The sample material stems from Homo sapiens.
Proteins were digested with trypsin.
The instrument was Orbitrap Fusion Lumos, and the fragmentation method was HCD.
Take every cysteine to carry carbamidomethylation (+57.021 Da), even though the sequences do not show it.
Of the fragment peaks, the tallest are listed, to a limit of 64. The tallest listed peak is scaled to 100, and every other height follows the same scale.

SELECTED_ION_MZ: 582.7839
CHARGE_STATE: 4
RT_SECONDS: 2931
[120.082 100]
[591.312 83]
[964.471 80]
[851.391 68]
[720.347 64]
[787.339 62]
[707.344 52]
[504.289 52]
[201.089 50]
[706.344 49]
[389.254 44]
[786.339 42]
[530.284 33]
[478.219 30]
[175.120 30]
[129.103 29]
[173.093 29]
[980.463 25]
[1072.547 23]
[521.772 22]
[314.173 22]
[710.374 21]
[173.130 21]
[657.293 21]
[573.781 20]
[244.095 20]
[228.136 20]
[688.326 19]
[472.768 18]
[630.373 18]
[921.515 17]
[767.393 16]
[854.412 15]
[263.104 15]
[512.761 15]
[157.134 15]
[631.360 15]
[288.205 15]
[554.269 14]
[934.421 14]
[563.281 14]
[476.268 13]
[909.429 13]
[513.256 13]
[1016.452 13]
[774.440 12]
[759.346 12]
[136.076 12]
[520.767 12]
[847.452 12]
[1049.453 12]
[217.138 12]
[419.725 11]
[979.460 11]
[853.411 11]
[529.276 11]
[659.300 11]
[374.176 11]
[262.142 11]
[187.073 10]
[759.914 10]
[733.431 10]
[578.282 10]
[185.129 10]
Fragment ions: y1 175.120 | y6 710.374 | b3 244.095 | y10^2 512.761 | y11^2 563.281 | y4 476.268 | y17-NH3^2 909.429 | y8^2 419.725 | b2 187.073 | prec-H2O^4 578.282
Assignment: DAGLHCLELGHTGEAGPHAMVR (confidence 0.90)
Modifications: only the fixed ones | Formula: C97H154N32O31S2 | Monoisotopic mass: 2327.0899 Da | Explained intensity: 10% | Bond coverage: 8 of 21 | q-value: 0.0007 | Protein match: Phosphoribosylformylglycinamidine synthase (PFAS, O15067) | Protein positions: 970-991 | Stretches of unproven order: D1-A2, L4-H11, G13-E14, A15-G16, P17-H18, A19-V21